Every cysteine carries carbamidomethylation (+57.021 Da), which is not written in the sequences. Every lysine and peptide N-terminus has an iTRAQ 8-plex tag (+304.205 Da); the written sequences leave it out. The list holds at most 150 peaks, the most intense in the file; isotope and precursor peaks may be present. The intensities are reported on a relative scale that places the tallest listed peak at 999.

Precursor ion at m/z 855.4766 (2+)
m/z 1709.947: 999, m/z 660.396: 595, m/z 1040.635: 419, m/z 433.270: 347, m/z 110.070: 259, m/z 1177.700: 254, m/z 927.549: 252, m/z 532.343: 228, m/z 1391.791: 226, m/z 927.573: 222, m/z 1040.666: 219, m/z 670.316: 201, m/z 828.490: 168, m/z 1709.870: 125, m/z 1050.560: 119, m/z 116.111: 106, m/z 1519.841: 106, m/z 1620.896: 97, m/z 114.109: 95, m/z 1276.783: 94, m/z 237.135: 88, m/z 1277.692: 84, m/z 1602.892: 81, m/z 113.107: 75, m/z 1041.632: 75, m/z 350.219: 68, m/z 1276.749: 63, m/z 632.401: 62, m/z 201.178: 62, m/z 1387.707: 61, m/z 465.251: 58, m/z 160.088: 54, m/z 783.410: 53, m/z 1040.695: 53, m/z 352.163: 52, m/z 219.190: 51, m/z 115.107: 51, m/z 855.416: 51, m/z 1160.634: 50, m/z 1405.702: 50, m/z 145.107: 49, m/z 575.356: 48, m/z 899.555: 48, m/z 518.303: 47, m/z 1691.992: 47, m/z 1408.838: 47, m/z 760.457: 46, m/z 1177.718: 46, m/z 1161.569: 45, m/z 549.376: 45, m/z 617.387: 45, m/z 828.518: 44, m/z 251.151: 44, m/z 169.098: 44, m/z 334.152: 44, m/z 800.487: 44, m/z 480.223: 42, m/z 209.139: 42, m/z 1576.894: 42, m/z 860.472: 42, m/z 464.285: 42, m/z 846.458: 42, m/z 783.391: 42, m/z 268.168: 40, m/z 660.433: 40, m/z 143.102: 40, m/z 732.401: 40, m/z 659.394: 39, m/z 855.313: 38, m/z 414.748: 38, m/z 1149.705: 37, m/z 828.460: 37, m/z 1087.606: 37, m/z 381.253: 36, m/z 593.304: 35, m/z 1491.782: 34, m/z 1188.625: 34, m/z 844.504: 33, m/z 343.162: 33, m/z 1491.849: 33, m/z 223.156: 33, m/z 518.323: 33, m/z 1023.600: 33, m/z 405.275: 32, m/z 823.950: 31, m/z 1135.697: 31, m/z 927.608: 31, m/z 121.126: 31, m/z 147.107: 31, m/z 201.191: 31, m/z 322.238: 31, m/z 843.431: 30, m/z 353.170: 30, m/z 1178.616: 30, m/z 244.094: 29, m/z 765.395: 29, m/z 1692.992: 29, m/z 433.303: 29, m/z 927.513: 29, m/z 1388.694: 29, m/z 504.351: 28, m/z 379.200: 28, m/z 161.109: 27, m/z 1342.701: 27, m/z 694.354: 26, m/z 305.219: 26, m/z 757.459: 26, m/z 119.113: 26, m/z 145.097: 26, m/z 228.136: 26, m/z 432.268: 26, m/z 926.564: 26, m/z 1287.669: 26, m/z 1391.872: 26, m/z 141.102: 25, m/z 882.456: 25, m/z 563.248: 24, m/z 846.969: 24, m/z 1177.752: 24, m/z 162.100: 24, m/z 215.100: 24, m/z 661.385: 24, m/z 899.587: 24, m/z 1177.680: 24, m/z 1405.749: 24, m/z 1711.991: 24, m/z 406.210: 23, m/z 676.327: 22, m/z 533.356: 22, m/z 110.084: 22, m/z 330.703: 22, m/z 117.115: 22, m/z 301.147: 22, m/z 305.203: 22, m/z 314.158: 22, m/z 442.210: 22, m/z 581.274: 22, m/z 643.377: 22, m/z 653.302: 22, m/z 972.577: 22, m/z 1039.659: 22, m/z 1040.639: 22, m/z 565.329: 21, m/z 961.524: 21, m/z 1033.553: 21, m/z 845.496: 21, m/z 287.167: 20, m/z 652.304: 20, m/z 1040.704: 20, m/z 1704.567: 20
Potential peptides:
1. QVQPAVLHVDQTA: confident
Theoretical neutral mass: 1708.9415 Da
Bonds covered: 12 of 12
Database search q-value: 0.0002
Protein: Caveolae-associated protein 2 (Cavin2, Q63918)
Location: 406-418
Species: Mus musculus
Annotated peaks: [(110.070, "Imm-H"), (113.107, "tag reporter"), (114.109, "tag reporter"), (115.107, "tag reporter"), (116.111, "tag reporter"), (117.115, "tag reporter"), (119.113, "tag reporter"), (141.102, "internal-PA-28"), (169.098, "internal-PA"), (209.139, "internal-HV-28"), (223.156, "internal-LH-28"), (228.136, "internal-VQ"), (237.135, "internal-HV"), (244.094, "internal-DQ"), (251.151, "internal-LH"), (268.168, "internal-PAV"), (301.147, "y3-18"), (343.162, "internal-VDQ"), (350.219, "internal-VLH"), (352.163, "internal-HVD"), (381.253, "internal-PAVL"), (405.275, "a1"), (433.270, "b1"), (480.223, "internal-HVDQ"), (504.351, "a2"), (532.343, "b2"), (632.401, "a3"), (643.377, "b3-17"), (652.304, "y6-18"), (653.302, "y6-17"), (660.396, "b3"), (670.316, "y6"), (757.459, "b4"), (765.395, "y7-18"), (783.391, "y7"), (828.490, "b5"), (846.458, "prec-18^2"), (882.456, "y8"), (927.549, "b6"), (1023.600, "b7-17"), (1040.635, "b7"), (1050.560, "y10"), (1149.705, "a8"), (1161.569, "y11-17"), (1177.700, "b8"), (1178.616, "y11"), (1276.783, "b9"), (1277.692, "y12"), (1391.791, "b10"), (1491.849, "a11"), (1519.841, "b11"), (1602.892, "b12-18"), (1620.896, "b12"), (1709.947, "prec")]

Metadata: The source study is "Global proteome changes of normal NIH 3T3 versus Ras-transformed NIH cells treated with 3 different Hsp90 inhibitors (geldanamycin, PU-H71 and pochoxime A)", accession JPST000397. Sample: Mus musculus. The sample: material: cultured fibroblast cells; time: 24 h treatment; medium: DMEM with 10% fetal bovine serum; mixed in run: normal NIH-3T3 and Ras-transformed NIH-3T3 cells treated with vehicle (DMSO), geldanamycin, PU-H71 or pochoxime A. The proteins were cleaved with trypsin. The measurements were made on TripleTOF 5600.